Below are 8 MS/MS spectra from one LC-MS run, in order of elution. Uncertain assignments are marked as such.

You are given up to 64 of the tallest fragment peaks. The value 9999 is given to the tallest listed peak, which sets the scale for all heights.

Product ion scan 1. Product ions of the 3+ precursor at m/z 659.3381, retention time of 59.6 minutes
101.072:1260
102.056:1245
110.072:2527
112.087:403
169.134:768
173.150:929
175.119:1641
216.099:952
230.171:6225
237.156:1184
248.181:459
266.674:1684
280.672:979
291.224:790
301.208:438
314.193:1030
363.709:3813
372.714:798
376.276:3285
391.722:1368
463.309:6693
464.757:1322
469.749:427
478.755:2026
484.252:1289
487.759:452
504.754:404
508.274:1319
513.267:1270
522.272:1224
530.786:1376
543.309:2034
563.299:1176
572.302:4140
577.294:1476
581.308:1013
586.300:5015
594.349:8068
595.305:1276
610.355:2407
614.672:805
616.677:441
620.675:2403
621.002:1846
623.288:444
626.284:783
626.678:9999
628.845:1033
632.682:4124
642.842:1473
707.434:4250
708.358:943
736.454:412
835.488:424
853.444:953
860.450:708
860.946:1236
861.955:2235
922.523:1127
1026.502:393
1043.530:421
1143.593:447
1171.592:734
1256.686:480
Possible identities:
1) (+229.16)-SRSPS(+79.97)TESQLMSK(+229.16) - 80%
2) (+229.16)-SRSPST(+79.97)ESQLMSK(+229.16) - 15%
The peaks do not settle the modification site.
Marked peaks for the leading candidate: {"y1 +K(+229.16)": 376.276, "y2 +S": 463.309, "y3 +M": 594.349, "y4 +L": 707.434, "y5 +Q": 835.488, "y6 +S": 922.523, "b2^2+ +(+229.16)-SR": 237.156, "b3^2+ +S": 280.672, "b3-17": 543.309, "b5-98^2+": 363.709, "b7-98^2+": 478.755, "b8-98": 1043.530, "b8-98^2+": 522.272, "b9-98": 1171.592, "b9-98^2+": 586.300, "b9-18^2+": 626.284, "b10-98^2+": 642.842, "b11-98^2+": 708.358, "precursor-98^3+": 626.678, "internal-SQ": 216.099, "Imm-Q": 101.072, "Imm-E": 102.056, "Imm-R-17": 112.087, "whole tag": 230.171}

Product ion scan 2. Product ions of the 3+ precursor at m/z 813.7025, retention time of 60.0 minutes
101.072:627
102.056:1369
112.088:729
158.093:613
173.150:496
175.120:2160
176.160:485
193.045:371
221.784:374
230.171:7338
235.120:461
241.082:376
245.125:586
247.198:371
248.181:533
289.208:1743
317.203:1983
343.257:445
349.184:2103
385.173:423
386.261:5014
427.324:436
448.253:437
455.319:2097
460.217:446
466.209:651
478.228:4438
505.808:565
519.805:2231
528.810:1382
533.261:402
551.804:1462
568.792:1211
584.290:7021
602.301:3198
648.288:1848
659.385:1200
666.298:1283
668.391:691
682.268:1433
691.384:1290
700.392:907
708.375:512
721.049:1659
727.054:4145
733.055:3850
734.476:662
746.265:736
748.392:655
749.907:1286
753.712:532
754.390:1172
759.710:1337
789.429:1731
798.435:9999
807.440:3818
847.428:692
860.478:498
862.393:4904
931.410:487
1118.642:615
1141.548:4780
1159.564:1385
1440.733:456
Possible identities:
1) (+229.16)-SM(+15.99)S(+79.97)DPK(+229.16)PLS(+79.97)PTADESSR - 95%
Modifications: a TMT 6/10/11-plex tag on the N-terminus, oxidation on M2, phosphorylation on S3, a TMT 6/10/11-plex tag on K6 and phosphorylation on S9; Chemical formula: C89[13C]8H163N23[15N]2O41P2S
Marked peaks: {"y1 +R": 175.120, "y3 +SS": 349.184, "y4 +E": 478.228, "y8": 862.393, "y13^2+": 847.428, "b1 +(+229.16)-S": 317.203, "b4 +M(+15.99)S(+79.97)D": 746.265, "y1-17": 158.093, "y2-17": 245.125, "y4-18": 460.217, "y9-98": 931.410, "y9-98^2+": 466.209, "y11-98": 1141.548, "y12-98^2+": 749.907, "y13-98^2+": 798.435, "b3-98": 533.261, "b4-98": 648.288, "b4-64": 682.268, "b6-98^2+": 551.804, "a1": 289.208, "internal-PTAD": 385.173, "Imm-E": 102.056, "Imm-R-17": 112.088, "whole tag": 230.171}

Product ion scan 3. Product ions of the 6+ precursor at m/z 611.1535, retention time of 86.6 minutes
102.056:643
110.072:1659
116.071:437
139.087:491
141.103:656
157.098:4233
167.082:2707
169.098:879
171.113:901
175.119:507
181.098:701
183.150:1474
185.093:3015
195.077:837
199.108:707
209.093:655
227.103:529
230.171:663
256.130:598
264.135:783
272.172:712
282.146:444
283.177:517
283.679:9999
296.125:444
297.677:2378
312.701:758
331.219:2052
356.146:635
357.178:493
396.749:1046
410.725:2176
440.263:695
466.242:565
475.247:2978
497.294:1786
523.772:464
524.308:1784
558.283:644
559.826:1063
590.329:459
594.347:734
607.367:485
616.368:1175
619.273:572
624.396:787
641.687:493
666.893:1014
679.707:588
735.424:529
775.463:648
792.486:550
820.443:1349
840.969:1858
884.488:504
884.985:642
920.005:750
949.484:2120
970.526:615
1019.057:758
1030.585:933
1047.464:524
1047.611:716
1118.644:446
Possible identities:
1) (+229.16)-TPS(+79.97)PPEEPSPLPSPTASPNHTLAPASPAPVRPR - 95%
Modifications: a TMT 6/10/11-plex tag on the N-terminus and phosphorylation on S3; Chemical formula: C156[13C]4H255N43[15N]O52P
Marked peaks: {"y1 +R": 175.119, "y2 +P": 272.172, "y5 +PVR": 624.396, "y5^2+": 312.701, "y7 +PA": 792.486, "y7^2+": 396.749, "y8^2+ +S": 440.263, "y10 +PA": 1047.611, "y10^2+": 524.308, "y11 +A": 1118.644, "y11^2+": 559.826, "y12^2+ +L": 616.368, "y13^2+ +T": 666.893, "y14^2+ +H": 735.424, "y16^2+ +PN": 840.969, "y17^2+ +S": 884.488, "y18^2+ +A": 920.005, "y19^2+ +T": 970.526, "y20^2+ +P": 1019.057, "y20^3+": 679.707, "b1 +(+229.16)-T": 331.219, "b7": 1047.464, "y5-17": 607.367, "y7-17": 775.463, "y10-17": 1030.585, "b3-98": 497.294, "b4-98": 594.347, "b6-98": 820.443, "b7-98": 949.484, "internal-ASP": 256.130, "internal-PSP-18": 264.135, "internal-PSP": 282.146, "internal-PEE": 356.146, "internal-SPTA": 357.178, "internal-NHTL": 466.242, "Imm-E": 102.056, "Imm-H": 110.072, "whole tag": 230.171, "y17^2+ M+1": 884.985}

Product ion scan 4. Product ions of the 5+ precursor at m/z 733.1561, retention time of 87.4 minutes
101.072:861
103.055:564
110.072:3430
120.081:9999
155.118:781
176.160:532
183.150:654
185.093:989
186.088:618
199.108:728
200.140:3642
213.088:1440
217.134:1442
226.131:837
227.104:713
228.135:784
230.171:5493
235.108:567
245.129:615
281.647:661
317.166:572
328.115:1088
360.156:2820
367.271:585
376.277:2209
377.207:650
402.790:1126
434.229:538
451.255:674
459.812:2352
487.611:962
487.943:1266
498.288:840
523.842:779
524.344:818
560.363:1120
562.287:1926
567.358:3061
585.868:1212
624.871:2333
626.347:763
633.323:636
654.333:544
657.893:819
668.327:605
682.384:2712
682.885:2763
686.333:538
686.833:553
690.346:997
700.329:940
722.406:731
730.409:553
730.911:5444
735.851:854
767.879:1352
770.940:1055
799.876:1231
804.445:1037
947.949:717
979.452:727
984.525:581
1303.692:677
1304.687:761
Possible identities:
1) (+229.16)-M(+15.99)GQAGS(+79.97)TISNSHAQPFDFPDDSQNAK(+229.16)K(+229.16) - 60%
2) (+229.16)-M(+15.99)GQAGST(+79.97)ISNSHAQPFDFPDDSQNAK(+229.16)K(+229.16) - 20%
3) (+229.16)-M(+15.99)GQAGSTIS(+79.97)NSHAQPFDFPDDSQNAK(+229.16)K(+229.16) - 10%
4) (+229.16)-M(+15.99)GQAGSTISNS(+79.97)HAQPFDFPDDSQNAK(+229.16)K(+229.16) - 10%
The peaks do not settle the modification site.
Marked peaks for the leading candidate: {"y1 +K(+229.16)": 376.277, "y2^2+ +K(+229.16)": 367.271, "y3^2+ +A": 402.790, "y4^2+ +N": 459.812, "y5^2+ +Q": 523.842, "y6^2+ +S": 567.358, "y7^2+ +D": 624.871, "y8^2+ +D": 682.384, "y9^2+ +P": 730.911, "y9^3+": 487.611, "y10^2+ +F": 804.445, "b1 +(+229.16)-M(+15.99)": 377.207, "b2 +G": 434.229, "b3 +Q": 562.287, "b4 +A": 633.323, "b5 +G": 690.346, "b3-64": 498.288, "b5-64": 626.347, "internal-PD-28": 185.093, "internal-GQ": 186.088, "internal-PD": 213.088, "internal-PF-28": 217.134, "internal-PF": 245.129, "internal-PDD": 328.115, "internal-PFD": 360.156, "Imm-Q": 101.072, "Imm-H": 110.072, "Imm-F": 120.081, "whole tag": 230.171, "y9^3+ M+1": 487.943, "y5^2+ M+1": 524.344, "y8^2+ M+1": 682.885}

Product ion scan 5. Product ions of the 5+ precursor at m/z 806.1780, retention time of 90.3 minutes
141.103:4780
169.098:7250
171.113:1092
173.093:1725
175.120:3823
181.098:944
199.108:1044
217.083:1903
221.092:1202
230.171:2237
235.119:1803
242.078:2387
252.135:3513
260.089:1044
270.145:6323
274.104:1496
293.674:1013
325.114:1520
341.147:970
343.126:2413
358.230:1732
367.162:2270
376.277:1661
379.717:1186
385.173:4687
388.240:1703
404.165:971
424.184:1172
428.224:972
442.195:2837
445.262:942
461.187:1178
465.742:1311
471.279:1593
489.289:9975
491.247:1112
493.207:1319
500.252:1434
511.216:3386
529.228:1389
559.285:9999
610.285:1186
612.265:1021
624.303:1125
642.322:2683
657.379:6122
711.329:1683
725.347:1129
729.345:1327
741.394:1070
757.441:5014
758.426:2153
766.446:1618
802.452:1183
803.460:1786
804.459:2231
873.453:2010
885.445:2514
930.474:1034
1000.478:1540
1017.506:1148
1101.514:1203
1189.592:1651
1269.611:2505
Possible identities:
1) (+229.16)-SATPATDGSATPATDGSVTPATDGSITPATDGSVT(+79.97)PATDR - 90%
Modifications: a TMT 6/10/11-plex tag on the N-terminus and phosphorylation on T35; Chemical formula: C159[13C]4H266N44[15N]O71P
Marked peaks: {"y1 +R": 175.120, "y5": 559.285, "b2 +(+229.16)-SA": 388.240, "b3 +T": 489.289, "b5 +PA": 657.379, "b6 +T": 758.426, "b7 +D": 873.453, "b8 +G": 930.474, "b9 +S": 1017.506, "b11 +AT": 1189.592, "y6-98": 642.322, "y7-98": 741.394, "y9-98": 885.445, "y10-98": 1000.478, "y11-98": 1101.514, "y13-98": 1269.611, "b3-18": 471.279, "internal-DGS-18": 242.078, "internal-ATP-18": 252.135, "internal-DGS": 260.089, "internal-ATP": 270.145, "internal-TDG": 274.104, "internal-PATD": 385.173, "internal-PATDG": 442.195, "internal-PATDGS": 529.228, "whole tag": 230.171}

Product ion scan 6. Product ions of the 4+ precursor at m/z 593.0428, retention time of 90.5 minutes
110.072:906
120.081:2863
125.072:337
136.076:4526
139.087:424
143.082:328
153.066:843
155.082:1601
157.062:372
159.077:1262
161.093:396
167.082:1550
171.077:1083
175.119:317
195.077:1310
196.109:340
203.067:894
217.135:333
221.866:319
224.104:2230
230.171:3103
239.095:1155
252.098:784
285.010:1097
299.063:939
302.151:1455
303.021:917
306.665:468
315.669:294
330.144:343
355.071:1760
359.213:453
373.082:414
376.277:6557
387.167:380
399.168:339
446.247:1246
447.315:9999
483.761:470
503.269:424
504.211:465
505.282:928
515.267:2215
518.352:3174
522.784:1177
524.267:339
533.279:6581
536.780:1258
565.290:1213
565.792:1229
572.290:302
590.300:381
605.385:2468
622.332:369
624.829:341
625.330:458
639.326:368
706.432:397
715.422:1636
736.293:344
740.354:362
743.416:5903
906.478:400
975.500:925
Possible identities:
1) (+229.16)-ESSPLYS(+79.97)PGFSDSTSAAK(+229.16) - 95%
Modifications: a TMT 6/10/11-plex tag on the N-terminus, phosphorylation on S7 and a TMT 6/10/11-plex tag on K18; Chemical formula: C95[13C]8H160N21[15N]2O38P
Marked peaks: {"y1 +K(+229.16)": 376.277, "y2 +A": 447.315, "y3 +A": 518.352, "y4 +S": 605.385, "y5 +T": 706.432, "b1 +(+229.16)-E": 359.213, "b2 +S": 446.247, "b3 +S": 533.279, "b5 +PL": 743.416, "b6 +Y": 906.478, "b3-18": 515.267, "b7-98": 975.500, "a3": 505.282, "a5": 715.422, "internal-AA": 143.082, "internal-PG": 155.082, "internal-SA": 159.077, "internal-SD": 203.067, "internal-PGF": 302.151, "internal-PGFSD": 504.211, "Imm-F": 120.081, "Imm-Y": 136.076, "whole tag": 230.171}

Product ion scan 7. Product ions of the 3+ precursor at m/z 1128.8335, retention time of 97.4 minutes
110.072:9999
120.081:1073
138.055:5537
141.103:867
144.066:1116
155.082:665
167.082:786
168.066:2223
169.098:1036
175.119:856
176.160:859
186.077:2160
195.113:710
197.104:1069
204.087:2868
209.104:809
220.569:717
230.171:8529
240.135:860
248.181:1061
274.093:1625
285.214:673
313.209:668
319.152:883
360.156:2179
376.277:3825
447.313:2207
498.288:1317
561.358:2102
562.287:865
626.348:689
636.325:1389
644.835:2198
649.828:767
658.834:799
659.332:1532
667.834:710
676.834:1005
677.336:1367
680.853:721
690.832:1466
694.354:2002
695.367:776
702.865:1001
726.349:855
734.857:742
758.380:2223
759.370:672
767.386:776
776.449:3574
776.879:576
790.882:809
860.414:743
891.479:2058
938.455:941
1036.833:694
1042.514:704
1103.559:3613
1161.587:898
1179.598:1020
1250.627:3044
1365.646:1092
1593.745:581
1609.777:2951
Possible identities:
1) (+229.16)-M(+15.99)GQAGS(+79.97)TISNS(+79.97)HAQPFDFPDDSQNAK(+229.16) - 30%
2) (+229.16)-M(+15.99)GQAGS(+79.97)TIS(+79.97)NSHAQPFDFPDDSQNAK(+229.16) - 30%
3) (+229.16)-M(+15.99)GQAGST(+79.97)ISNS(+79.97)HAQPFDFPDDSQNAK(+229.16) - 10%
4) (+229.16)-M(+15.99)GQAGST(+79.97)IS(+79.97)NSHAQPFDFPDDSQNAK(+229.16) - 10%
5) other - 20%
The peaks do not settle the modification site.
Marked peaks for the leading candidate: {"y1 +K(+229.16)": 376.277, "y2 +A": 447.313, "y3 +N": 561.358, "y5 +SQ": 776.449, "y6 +D": 891.479, "y8 +PD": 1103.559, "y9 +F": 1250.627, "y10 +D": 1365.646, "y12 +PF": 1609.777, "b3 +(+229.16)-M(+15.99)GQ": 562.287, "b3-64": 498.288, "b5-64": 626.348, "b6-98": 759.370, "b7-98": 860.414, "internal-PFD": 360.156, "Imm-H": 110.072, "Imm-F": 120.081, "whole tag": 230.171}

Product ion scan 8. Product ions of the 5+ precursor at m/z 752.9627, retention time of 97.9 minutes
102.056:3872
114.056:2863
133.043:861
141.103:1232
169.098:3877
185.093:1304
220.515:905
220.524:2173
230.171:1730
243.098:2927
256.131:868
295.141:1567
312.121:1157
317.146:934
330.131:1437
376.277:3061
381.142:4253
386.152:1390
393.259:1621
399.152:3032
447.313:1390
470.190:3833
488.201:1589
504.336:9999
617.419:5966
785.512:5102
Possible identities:
1) (+42.01)-AESSAATQSPSVSSSSSGAEPSALGGGGGSPGAC(+57.02)PALGAK(+229.16) - 60%
2) other - 40%
Marked peaks: {"y1 +K(+229.16)": 376.277, "y2 +A": 447.313, "y3 +G": 504.336, "y4 +L": 617.419, "y6 +PA": 785.512, "y6^2+": 393.259, "b1 +(+42.01)-A": 114.056, "b2 +E": 243.098, "b3 +S": 330.131, "b5 +SA": 488.201, "b3-18": 312.121, "b4-18": 399.152, "b5-18": 470.190, "internal-PA-28": 141.103, "internal-PA": 169.098, "internal-SP": 185.093, "internal-PSA": 256.131, "internal-TQS": 317.146, "internal-PGAC(+57.02)": 386.152, "Imm-E": 102.056, "Imm-C(cam)": 133.043, "whole tag": 230.171}

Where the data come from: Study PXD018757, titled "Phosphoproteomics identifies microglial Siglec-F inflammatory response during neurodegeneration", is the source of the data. The sample was prepared from Mus musculus. Experimental condition: method: TMT labelled, phosphopeptide enrichment, LC-MS/MS. Protein digestion was performed with trypsin. These are HCD spectra.